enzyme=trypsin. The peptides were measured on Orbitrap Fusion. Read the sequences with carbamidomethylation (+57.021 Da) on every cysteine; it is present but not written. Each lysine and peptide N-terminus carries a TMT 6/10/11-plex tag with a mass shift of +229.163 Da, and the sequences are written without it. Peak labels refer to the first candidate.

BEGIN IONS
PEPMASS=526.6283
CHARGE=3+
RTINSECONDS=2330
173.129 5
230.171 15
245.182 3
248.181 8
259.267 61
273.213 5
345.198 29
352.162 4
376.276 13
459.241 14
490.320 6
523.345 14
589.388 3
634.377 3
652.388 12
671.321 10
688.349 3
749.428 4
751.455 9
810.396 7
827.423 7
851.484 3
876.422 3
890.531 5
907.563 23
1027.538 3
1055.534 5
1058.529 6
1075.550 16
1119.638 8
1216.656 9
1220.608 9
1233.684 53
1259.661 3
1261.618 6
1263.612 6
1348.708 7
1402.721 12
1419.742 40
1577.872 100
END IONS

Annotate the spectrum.
- y1, 376.276
- y2, 523.345
- y3, 652.388
- y4, 751.455
- y5, 907.563
- y7, 1119.638
- y8, 1233.684
- b1, 345.198
- b2, 459.241
- b4, 671.321
- b5, 827.423
- b7, 1055.534
- y3-H2O, 634.377
- y5-NH3, 890.531
- y8-NH3, 1216.656
- b5-NH3, 810.396
- a7, 1027.538
- precursor, 1577.872
- tag ion, 230.171

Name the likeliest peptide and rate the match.
N(deam)NPDRVEFK [98%]

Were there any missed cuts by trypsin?
Yes, 1: after R5.

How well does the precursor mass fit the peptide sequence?
Using the theoretical m/z of 526.6278, one obtains an error of +1.0 ppm.

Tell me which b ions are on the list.
b1, b2, b4, b5 and b7.